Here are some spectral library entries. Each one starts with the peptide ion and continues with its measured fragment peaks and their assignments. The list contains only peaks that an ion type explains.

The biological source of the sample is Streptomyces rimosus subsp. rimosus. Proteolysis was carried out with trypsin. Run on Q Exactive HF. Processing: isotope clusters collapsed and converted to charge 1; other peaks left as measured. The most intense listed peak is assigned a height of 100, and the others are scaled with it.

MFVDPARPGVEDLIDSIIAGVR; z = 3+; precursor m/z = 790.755
• 175.119 6 [y1+]
• 201.124 1 [int(SI)]
• 219.150 2 [int(FV-CO)]
• 247.144 2 [int(FV)]
• 251.122 35 [a2+]
• 279.117 21 [b2+]
• 325.199 3 [int(PAR)]
• 331.209 2 [y3+]
• 362.171 3 [int(FVD)]
• 378.185 3 [b3+]
• 402.247 4 [y4+]
• 493.214 3 [b4+]
• 498.224 1 [int(PGVED)]
• 515.332 9 [y5+]
• 628.416 3 [y6+]
• 715.448 16 [y7+]
• 817.405 3 [b7+]
• 830.475 23 [y8+]
• 943.560 9 [y9+]
• 1056.646 3 [y10+]
• 1171.668 3 [y11+]
• 1314.617 8 [b12+]
• 1427.702 5 [b13+]
• 1553.859 6 [y15+]
• 1780.992 2 [y17+]
• 1860.036 6 [y18-H2O+]
• 1878.052 100 [y18+]
• 1975.073 2 [y19-H2O+]
• 1993.076 19 [y19+]
• 2092.149 27 [y20+]
• 2239.213 8 [y21+]
Probability: 0.99

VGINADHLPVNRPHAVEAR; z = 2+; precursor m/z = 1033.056
• 175.119 8 [y1+]
• 246.156 14 [y2+]
• 251.150 2 [int(HL)]
• 679.356 2 [a7+]
• 707.347 5 [b7+]
• 739.909 3 [y13-NH3++]
• 779.421 6 [y7+]
• 792.435 3 [a8+]
• 805.930 1 [y14++]
• 820.432 10 [b8+]
• 841.448 1 [y15++]
• 1024.058 12 [parent-H2O++]
• 1228.652 9 [y11-NH3+]
• 1245.679 2 [y11+]
• 1341.751 1 [y12-NH3+]
• 1495.825 100 [y13+]
• 1891.005 3 [b18+]
• 1909.018 4 [y17+]
Probability: 0.99

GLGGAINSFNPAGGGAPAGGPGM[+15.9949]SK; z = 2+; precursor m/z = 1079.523
• 328.196 25 [a5+]
• 356.194 19 [b5+]
• 535.255 15 [y5+]
• 566.292 7 [b7-NH3+]
• 585.303 14 [y7-CH4SO+]
• 592.283 13 [y6+]
• 649.298 23 [y7+]
• 753.393 31 [y9-CH4SO+]
• 817.394 94 [y9+]
• 888.423 15 [y10+]
• 945.451 11 [y11+]
• 995.493 13 [y13-CH4SO+]
• 1002.468 15 [y12+]
• 1059.490 33 [y13+]
• 1130.525 9 [y14+]
• 1163.581 59 [y15-CH4SO+]
• 1227.582 100 [y15+]
• 1277.627 16 [y16-CH4SO+]
• 1341.620 32 [y16+]
• 1488.693 11 [y17+]
• 1511.716 8 [y18-CH4SO+]
• 1575.708 11 [y18+]
• 1689.763 8 [y19+]
Probability: 0.98

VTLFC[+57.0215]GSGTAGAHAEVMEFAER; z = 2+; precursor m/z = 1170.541
• 175.120 23 [y1+]
• 183.114 9 [b2-H2O+]
• 201.124 11 [b2+]
• 296.198 50 [b3-H2O+]
• 308.107 5 [int(FC[+57.0215])]
• 314.209 11 [b3+]
• 375.201 10 [y3+]
• 522.270 27 [y4+]
• 651.315 17 [y5+]
• 782.351 36 [y6+]
• 881.422 29 [y7+]
• 1005.440 6 [y19-NH3++]
• 1010.467 32 [y8+]
• 1081.501 61 [y9+]
• 1218.560 71 [y10+]
• 1259.600 6 [b13+]
• 1289.597 21 [y11+]
• 1330.626 9 [b14+]
• 1346.621 74 [y12+]
• 1417.657 52 [y13+]
• 1459.672 13 [b15+]
• 1518.695 14 [y14+]
• 1558.730 11 [b16+]
• 1575.729 28 [y15+]
• 1576.720 34 [y15+ M+1]
• 1662.756 28 [y16+]
• 1719.777 100 [y17+]
• 1879.807 35 [y18+]
• 1880.814 49 [y18+ M+1]
• 2139.980 17 [y20+]
Probability: 0.99